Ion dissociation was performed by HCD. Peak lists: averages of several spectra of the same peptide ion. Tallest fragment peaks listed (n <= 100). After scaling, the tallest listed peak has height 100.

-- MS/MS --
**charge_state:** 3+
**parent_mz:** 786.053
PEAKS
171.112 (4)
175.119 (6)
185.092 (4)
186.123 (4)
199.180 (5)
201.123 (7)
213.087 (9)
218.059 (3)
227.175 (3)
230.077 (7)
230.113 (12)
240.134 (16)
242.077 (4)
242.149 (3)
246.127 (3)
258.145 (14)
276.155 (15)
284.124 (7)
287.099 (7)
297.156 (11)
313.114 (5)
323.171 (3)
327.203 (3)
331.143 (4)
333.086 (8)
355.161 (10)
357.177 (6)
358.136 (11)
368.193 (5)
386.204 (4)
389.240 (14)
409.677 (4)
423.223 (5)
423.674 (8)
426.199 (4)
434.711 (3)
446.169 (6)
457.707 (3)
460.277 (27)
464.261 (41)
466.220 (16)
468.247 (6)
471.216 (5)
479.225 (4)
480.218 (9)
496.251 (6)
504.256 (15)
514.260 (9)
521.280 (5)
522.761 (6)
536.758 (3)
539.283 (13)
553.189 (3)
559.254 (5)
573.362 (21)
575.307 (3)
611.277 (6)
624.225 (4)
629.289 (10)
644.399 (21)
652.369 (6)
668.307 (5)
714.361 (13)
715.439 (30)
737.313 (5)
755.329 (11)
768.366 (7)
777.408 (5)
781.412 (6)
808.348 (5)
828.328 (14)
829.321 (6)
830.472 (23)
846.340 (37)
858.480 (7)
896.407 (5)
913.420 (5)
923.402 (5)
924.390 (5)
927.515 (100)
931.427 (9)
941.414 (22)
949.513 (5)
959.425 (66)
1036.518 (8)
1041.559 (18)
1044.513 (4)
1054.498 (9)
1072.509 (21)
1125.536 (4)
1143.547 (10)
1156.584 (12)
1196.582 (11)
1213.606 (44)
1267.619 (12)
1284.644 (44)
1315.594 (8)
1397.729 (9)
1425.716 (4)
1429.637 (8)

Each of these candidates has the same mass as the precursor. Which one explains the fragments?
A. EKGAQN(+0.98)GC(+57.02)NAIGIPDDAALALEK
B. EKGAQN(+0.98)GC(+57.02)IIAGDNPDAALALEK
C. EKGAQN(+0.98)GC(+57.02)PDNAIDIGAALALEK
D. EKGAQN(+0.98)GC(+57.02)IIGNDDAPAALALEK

EKGAQN(+0.98)GC(+57.02)IIAGDNPDAALALEK, listed as B.

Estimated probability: 0.99
Interpreted peaks:
276.155 y2
389.240 y3
460.277 y4
573.362 y5
644.399 y6
715.439 y7
927.515 y9
464.261 y9^2
1041.559 y10
521.280 y10^2
1156.584 y11
1213.606 y12
1284.644 y13
1397.729 y14
258.145 b2
386.204 b4
514.260 b5
629.289 b6
846.340 b8
423.674 b8^2
959.425 b9
480.218 b9^2
1072.509 b10
536.758 b10^2
1143.547 b11
1315.594 b13
1429.637 b14
1196.582 y12-17
1267.619 y13-17
240.134 b2-18
297.156 b3-18
368.193 b4-18
185.092 b4-17^2
496.251 b5-18
611.277 b6-18
668.307 b7-18
828.328 b8-18
829.321 b8-17
941.414 b9-18
1054.498 b10-18
1125.536 b11-18
755.329 b15-17^2
931.427 a9
1044.513 a10
186.123 internal KG
199.180 internal II-28
213.087 internal PD
218.059 internal GC(+57.02)
227.175 internal II
230.077 internal DN
242.149 internal IAG
284.124 internal PDA
287.099 internal GDN
327.203 internal AALA
331.143 internal GC(+57.02)I
333.086 internal N(+0.98)GC(+57.02)
355.161 internal PDAA
357.177 internal IAGD
358.136 internal AGDN
446.169 internal N(+0.98)GC(+57.02)I
468.247 internal PDAAL
539.283 internal PDAALA